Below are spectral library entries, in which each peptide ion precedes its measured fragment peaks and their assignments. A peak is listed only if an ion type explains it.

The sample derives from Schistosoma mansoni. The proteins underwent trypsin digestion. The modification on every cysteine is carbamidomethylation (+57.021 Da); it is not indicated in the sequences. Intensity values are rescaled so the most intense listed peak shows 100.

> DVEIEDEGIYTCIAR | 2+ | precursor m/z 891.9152
[136.076, 5] [Y immonium] [158.093, 1] [y1-NH3] [175.119, 13] [y1] [187.071, 2] [internal-EG]
[187.108, 67] [a2] [215.103, 57] [b2] [215.139, 14] [internal-EI-CO] [225.124, 7] [internal-EI-H2O]
[227.068, 2] [internal-ED-H2O] [229.118, 1] [internal-VE] [243.134, 10] [internal-EI] [245.077, 6] [internal-ED]
[246.127, 1] [internal-CI-CO] [246.156, 9] [y2] [274.122, 1] [internal-CI] [300.155, 1] [internal-EGI]
[302.098, 2] [internal-DEG] [316.150, 3] [a3] [326.134, 2] [b3-H2O] [344.145, 67] [b3]
[354.167, 2] [internal-EIE-H2O] [356.109, 2] [internal-EDE-H2O] [358.161, 4] [internal-IED] [359.241, 3] [y3]
[372.177, 2] [internal-EIE] [374.121, 2] [internal-EDE] [415.182, 1] [internal-DEGI] [425.151, 1] [internal-YTC]
[429.235, 2] [a4] [431.140, 1] [internal-EDEG] [457.230, 7] [b4] [487.204, 4] [internal-EIED]
[502.246, 2] [y4-NH3] [519.271, 10] [y4] [620.317, 23] [y5] [766.357, 2] [y6-NH3]
[783.381, 83] [y6] [896.465, 17] [y7] [953.488, 93] [y8] [1064.522, 13] [y9-H2O]
[1082.528, 44] [y9] [1180.530, 3] [y10-NH3] [1197.557, 77] [y10] [1308.586, 11] [y11-H2O]
[1326.598, 100] [y11] [1439.678, 30] [y12] [1568.720, 10] [y13]
ID confidence: 99%

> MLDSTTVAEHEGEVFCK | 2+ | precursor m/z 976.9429
[147.113, 11] [y1] [201.124, 2] [internal-TV] [203.066, 5] [internal-DS] [217.137, 60] [a2]
[229.119, 5] [internal-LD] [245.132, 22] [b2] [267.109, 7] [internal-EH] [289.133, 10] [y2-H2O]
[290.117, 3] [y2-NH3] [298.141, 3] [internal-LDS-H2O] [307.144, 52] [y2] [308.107, 8] [internal-FC]
[316.151, 3] [internal-LDS] [338.147, 3] [internal-AEH] [360.159, 29] [b3] [429.182, 3] [b4-H2O]
[447.191, 8] [b4] [453.174, 8] [internal-EHEG] [454.212, 40] [y3] [467.189, 6] [internal-AEHE]
[553.281, 20] [y4] [631.274, 9] [b6-H2O] [649.291, 4] [b6] [730.345, 4] [b7-H2O]
[739.345, 38] [y6] [850.377, 5] [y7-H2O] [868.389, 29] [y7] [1005.446, 63] [y8]
[1085.491, 6] [b10] [1116.474, 12] [y9-H2O] [1134.490, 32] [y9] [1205.526, 100] [y10]
[1214.532, 12] [b11] [1271.564, 3] [b12] [1304.594, 46] [y11] [1387.623, 4] [y12-H2O]
[1400.607, 30] [b13] [1405.641, 41] [y12] [1499.671, 14] [b14] [1506.695, 21] [y13]
[1593.715, 9] [y14] [1646.731, 11] [b15] [1708.751, 33] [y15] [1952.866, 8] [precursor]
ID confidence: 99%

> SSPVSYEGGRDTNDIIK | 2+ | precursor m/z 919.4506
[129.102, 21] [y1-H2O] [130.087, 25] [y1-NH3] [147.077, 4] [a2] [147.113, 38] [y1]
[169.133, 25] [internal-PV-CO] [175.072, 2] [b2] [197.128, 16] [internal-PV] [242.187, 6] [y2-H2O]
[254.113, 16] [b3-H2O] [260.197, 35] [y2] [266.150, 9] [internal-SPV-H2O] [272.125, 5] [b3]
[284.160, 16] [internal-SPV] [331.126, 2] [internal-DTN] [343.198, 7] [a4] [371.193, 8] [b4]
[373.281, 11] [y3] [440.214, 2] [b5-H2O] [458.226, 2] [b5] [488.308, 2] [y4]
[576.267, 3] [internal-PVSYE] [703.398, 10] [y6] [732.319, 2] [b7-H2O] [818.427, 2] [y7]
[974.526, 2] [y8] [1088.570, 24] [y10] [1135.502, 14] [b11] [1217.606, 19] [y11]
[1380.669, 19] [y12] [1450.683, 5] [y13-NH3] [1465.615, 100] [b14] [1467.709, 54] [y13]
[1566.768, 3] [y14] [1663.790, 15] [a16] [1663.827, 20] [y15] [1691.784, 33] [b16]
[1837.888, 55] [precursor]
ID confidence: 99%